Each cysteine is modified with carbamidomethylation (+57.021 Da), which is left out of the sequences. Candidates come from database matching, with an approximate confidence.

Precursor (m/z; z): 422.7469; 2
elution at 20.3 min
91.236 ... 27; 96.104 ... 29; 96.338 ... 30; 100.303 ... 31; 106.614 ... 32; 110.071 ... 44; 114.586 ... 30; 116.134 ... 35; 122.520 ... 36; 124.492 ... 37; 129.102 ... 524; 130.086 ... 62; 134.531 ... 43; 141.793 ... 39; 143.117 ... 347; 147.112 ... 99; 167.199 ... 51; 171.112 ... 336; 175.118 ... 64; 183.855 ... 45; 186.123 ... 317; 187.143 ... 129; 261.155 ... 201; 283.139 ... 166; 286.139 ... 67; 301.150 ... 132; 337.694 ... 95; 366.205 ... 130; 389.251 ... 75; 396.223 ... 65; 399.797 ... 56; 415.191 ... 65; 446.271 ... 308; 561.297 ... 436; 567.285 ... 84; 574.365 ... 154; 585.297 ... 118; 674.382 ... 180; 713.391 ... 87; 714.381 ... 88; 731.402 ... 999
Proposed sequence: IGLDGKNK (prob. 0.99)
Mods: none
Molecular formula: C36H65N11O12
Monoisotopic mass: 843.4814 Da
Intensity explained: 77%
Cleavages seen: 7 of 7
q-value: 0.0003
Source protein: Peptidase family S9B, dipeptidylpeptidase IV domain protein (Fjoh_1419, A5FK22)
Organism: Flavobacterium johnsoniae
Measured neutral mass: 843.479 Da
Order taken from the database: none
Marked peaks: 731.402 -> y7, 129.102 -> y1-H2O, 561.297 -> y5, 143.117 -> a2, 171.112 -> b2, 186.123 -> int GK, 446.271 -> y4, 261.155 -> y2, 674.382 -> y6, 301.150 -> int DGK, 366.205 -> y7^2, 147.112 -> y1, 337.694 -> y6^2, 714.381 -> y7-NH3, 713.391 -> y7-H2O, 389.251 -> y3, 286.139 -> int GLD, 415.191 -> int DGKN, 130.086 -> y1-NH3

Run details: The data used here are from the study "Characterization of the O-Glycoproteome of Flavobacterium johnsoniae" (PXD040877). The origin of the sample is Flavobacterium johnsoniae UW101. Sample details: strain: UW101; extract: SDS-PAGE gel bands, trypsin digest. Peptides were generated by digestion with trypsin. Source instrument: Orbitrap Fusion Lumos.